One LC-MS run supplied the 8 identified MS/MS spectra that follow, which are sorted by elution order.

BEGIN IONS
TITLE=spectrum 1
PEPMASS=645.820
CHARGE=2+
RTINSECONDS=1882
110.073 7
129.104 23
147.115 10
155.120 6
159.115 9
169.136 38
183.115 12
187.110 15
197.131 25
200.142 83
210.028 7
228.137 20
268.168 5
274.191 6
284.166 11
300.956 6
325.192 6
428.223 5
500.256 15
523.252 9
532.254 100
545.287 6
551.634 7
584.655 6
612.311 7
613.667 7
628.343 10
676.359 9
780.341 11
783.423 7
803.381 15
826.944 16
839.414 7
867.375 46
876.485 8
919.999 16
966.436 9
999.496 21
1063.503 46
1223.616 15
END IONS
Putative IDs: {"NLPVSGEYM(ox)HK": 0.99}
Explained intensity: 75% | Residues whose order the peaks leave open: N1-L2, G6-H10
Explained peaks: y(9)^2 = 532.254; a(2) = 200.142; y(7) = 867.375; y(9) = 1063.503; internal PV-28 = 169.136; internal PV = 197.131; y(1)-18 = 129.104; y(9)-64 = 999.496; b(2) = 228.137; internal VS = 187.110; y(9)-64^2 = 500.256; y(7)-64 = 803.381; y(6) = 780.341; internal PVS = 284.166; y(1) = 147.115; y(9)-18^2 = 523.252; internal VS-28 = 159.115; y(8) = 966.436; imm(H) = 110.073; b(3) = 325.192

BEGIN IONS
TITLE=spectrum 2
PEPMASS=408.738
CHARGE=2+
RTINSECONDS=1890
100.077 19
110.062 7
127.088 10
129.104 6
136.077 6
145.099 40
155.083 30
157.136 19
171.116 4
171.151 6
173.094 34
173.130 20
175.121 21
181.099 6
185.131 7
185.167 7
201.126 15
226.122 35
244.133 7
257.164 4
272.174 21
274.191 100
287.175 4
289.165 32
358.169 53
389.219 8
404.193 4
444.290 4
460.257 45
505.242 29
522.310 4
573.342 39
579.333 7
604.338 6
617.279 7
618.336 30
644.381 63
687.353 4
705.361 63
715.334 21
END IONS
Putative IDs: {"ATAIADVR": 0.99}
Explained intensity: 54% | Residues whose order the peaks leave open: A1-T2
Explained peaks: y(2) = 274.191; y(6) = 644.381; y(4) = 460.257; a(2) = 145.099; y(5) = 573.342; b(3)-18 = 226.122; b(2) = 173.094; b(2)-18 = 155.083; y(1) = 175.121; internal AI-28 = 157.136; y(3) = 389.219; b(3) = 244.133; internal AI = 185.131; y(2)-17 = 257.164; y(5)^2 = 287.175

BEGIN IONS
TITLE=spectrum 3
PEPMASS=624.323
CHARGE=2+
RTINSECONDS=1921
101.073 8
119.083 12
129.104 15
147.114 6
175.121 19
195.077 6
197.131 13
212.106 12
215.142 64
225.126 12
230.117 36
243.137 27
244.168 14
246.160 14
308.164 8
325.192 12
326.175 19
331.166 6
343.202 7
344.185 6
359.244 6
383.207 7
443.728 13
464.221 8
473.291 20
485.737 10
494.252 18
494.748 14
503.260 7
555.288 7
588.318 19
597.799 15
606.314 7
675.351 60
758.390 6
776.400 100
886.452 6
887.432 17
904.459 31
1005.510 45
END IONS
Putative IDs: {"ELTQTSDNLAR": 0.99}
Explained intensity: 83% | Residues whose order the peaks leave open: E1-L2
Explained peaks: y(7) = 776.400; a(2) = 215.142; y(6) = 675.351; y(9) = 1005.510; internal TQ = 230.117; y(8) = 904.459; b(2) = 243.137; y(4) = 473.291; y(5) = 588.318; b(3)-18 = 326.175; y(1) = 175.121; y(9)-18^2 = 494.252; y(8)-17 = 887.432; y(2) = 246.160; y(9)-17^2 = 494.748; y(8)-18^2 = 443.728; internal LTQ-18 = 325.192; b(2)-18 = 225.126; internal TQ-18 = 212.106; imm(Q) = 101.073; b(5)-18 = 555.288; y(9)^2 = 503.260; internal LTQ = 343.202; y(8)-18 = 886.452; b(3) = 344.185; y(3) = 359.244; y(7)-18 = 758.390; internal TQT = 331.166

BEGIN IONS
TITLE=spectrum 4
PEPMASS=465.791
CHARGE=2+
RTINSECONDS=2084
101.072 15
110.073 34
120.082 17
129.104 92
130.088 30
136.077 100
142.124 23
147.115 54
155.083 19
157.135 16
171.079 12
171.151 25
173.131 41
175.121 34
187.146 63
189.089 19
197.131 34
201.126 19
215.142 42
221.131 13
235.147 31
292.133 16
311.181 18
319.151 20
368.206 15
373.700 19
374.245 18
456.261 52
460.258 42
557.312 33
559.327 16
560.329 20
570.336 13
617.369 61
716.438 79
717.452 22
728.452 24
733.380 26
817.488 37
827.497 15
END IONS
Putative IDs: {"LTVTQQIK": 0.98}
Explained intensity: 40% | Residues whose order the peaks leave open: T4-I7
Explained peaks: y(1)-18 = 129.104; y(6) = 716.438; a(2) = 187.146; y(5) = 617.369; y(1) = 147.115; b(2) = 215.142; y(7) = 817.488; b(2)-18 = 197.131; y(1)-17 = 130.088; imm(Q) = 101.072

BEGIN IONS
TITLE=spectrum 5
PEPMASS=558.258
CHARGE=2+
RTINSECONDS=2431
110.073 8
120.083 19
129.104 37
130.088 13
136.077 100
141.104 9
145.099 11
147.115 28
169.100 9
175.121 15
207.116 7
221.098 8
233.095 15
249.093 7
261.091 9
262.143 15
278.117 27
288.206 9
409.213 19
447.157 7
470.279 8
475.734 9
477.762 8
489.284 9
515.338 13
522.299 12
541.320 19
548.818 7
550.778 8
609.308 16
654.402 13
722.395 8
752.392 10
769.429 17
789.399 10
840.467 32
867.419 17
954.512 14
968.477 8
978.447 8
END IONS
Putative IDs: {"M(ox)TDTEIFDK": 0.99}
Explained intensity: 34% | Residues whose order the peaks leave open: T4-E5
Explained peaks: y(1)-18 = 129.104; y(1) = 147.115; y(3) = 409.213; imm(F) = 120.083; y(7) = 867.419; y(2) = 262.143; y(1)-17 = 130.088; y(4) = 522.299; y(6) = 752.392; y(8)-18^2 = 475.734; a(2) = 221.098; y(8) = 968.477; b(2) = 249.093; b(4)-18 = 447.157
Probable co-eluting peptide: HIDTAAIYGNEASVGR (3+), giving y(1) = 175.121; y(5) = 489.284; b(6) = 609.308; b(7) = 722.395; y(8) = 789.399

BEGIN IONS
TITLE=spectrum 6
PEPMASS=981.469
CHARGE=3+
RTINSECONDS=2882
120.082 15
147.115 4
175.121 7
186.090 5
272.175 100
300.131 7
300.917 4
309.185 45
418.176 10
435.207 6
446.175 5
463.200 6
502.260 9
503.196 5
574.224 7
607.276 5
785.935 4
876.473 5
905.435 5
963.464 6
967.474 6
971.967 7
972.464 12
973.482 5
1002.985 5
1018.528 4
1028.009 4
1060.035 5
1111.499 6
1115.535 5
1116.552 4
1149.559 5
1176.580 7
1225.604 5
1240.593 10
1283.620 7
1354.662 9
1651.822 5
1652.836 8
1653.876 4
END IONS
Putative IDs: {"AGGNYGASM(ox)LAGDQAHAAGYSDVVYLDPR": 0.90}
Explained intensity: 50% | Residues whose order the peaks leave open: A1-G3, G6-A7, S8-L10, G12-A17, G19-D27
Explained peaks: y(2) = 272.175; y(24)^2 = 1240.593; y(12) = 1354.662; y(22)^2 = 1176.580; y(1) = 175.121; y(11) = 1283.620; b(4) = 300.131; b(7)-17 = 574.224; b(5) = 463.200; a(5) = 435.207; y(18)^2 = 967.474; b(5)-17 = 446.175; b(3) = 186.090; b(6)-17 = 503.196; y(19)^2 = 1002.985

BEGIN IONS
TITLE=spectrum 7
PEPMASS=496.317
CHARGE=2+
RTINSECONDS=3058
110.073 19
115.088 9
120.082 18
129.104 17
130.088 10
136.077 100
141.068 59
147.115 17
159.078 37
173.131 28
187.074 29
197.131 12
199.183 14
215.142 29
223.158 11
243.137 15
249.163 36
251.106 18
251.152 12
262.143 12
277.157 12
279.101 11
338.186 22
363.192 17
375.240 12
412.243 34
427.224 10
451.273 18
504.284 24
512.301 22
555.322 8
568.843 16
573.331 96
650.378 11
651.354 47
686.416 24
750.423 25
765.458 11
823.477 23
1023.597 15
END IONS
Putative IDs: {"LLTAYAVLK": 0.85}
Explained intensity: 18% | Residues whose order the peaks leave open: T3-L8
Explained peaks: imm(Y) = 136.077; y(1) = 147.115; y(1)-18 = 129.104; a(2) = 199.183; y(7) = 765.458; y(1)-17 = 130.088

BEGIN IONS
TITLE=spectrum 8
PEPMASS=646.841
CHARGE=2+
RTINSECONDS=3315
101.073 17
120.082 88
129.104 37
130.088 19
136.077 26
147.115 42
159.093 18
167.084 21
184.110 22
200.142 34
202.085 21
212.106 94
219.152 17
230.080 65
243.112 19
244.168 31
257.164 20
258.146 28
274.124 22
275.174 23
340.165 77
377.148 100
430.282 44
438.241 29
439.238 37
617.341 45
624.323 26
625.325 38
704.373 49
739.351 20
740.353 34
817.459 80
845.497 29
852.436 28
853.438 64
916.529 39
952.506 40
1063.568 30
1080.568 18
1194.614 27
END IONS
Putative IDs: {"NDFVLSPEMLK": 0.99}
Explained intensity: 39% | Residues whose order the peaks leave open: N1-D2, P7-L10
Explained peaks: b(3) = 377.148; imm(F) = 120.082; y(7) = 817.459; b(2) = 230.080; y(6) = 704.373; y(5) = 617.341; y(1) = 147.115; y(8) = 916.529; y(1)-18 = 129.104; a(2) = 202.085; y(1)-17 = 130.088

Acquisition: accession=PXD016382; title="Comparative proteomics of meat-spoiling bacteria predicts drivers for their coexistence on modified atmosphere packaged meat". The sample: material: bacterial cells; medium: meat simulation medium; time: exponential growth phase. The protein sample was treated with trypsin for digestion. Instrument and fragmentation method: Q Exactive HF-X, HCD.